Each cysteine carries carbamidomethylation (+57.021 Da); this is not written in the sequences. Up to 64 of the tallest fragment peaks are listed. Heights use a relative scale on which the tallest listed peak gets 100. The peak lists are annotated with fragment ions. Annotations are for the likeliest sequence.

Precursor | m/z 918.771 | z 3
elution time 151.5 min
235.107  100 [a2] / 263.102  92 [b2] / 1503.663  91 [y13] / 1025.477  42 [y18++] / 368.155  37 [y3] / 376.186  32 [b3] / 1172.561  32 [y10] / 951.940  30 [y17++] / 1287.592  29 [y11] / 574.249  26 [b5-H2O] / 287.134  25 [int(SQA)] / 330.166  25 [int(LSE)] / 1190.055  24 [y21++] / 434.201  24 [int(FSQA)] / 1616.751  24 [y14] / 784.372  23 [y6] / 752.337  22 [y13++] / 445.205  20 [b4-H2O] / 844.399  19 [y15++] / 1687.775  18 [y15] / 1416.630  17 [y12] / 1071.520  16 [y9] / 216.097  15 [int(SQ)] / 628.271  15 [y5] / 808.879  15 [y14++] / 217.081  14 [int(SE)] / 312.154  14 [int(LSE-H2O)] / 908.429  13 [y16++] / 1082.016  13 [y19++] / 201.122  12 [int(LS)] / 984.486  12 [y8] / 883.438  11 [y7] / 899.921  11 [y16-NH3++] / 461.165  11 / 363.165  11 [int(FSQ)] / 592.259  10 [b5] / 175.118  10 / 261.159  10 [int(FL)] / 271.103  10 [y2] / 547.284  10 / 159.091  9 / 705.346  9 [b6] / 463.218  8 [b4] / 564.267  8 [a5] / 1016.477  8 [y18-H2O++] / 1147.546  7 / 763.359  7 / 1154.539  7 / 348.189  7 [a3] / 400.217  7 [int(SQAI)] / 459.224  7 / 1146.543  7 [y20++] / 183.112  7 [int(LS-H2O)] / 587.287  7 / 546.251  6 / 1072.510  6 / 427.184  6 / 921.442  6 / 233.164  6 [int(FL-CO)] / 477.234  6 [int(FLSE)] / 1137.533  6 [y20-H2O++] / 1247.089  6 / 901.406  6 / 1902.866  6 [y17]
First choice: DFLSEIFSQAISEDTSTVRPYPHD, firm
Chemical formula: C122H180N30O43 | Bond coverage: 20 of 23 | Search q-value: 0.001 | Precursor neutral mass: 2753.291 Da | Peptide ends: one end was not made by the enzyme | Stretches of unproven order: D1-F2, P20-Y21, H23-D24

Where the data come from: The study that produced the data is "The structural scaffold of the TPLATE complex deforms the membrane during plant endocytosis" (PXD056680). The biological material was derived from Arabidopsis thaliana. Purified TPLATE complex crosslinked with DSSO in solution, reduced, alkylated, Trypsin/LysC digested; nanoLC on 50 cm μPAC C18 column, Orbitrap Fusion Lumos data-dependent acquisition with stepped HCD. Proteolysis: trypsin.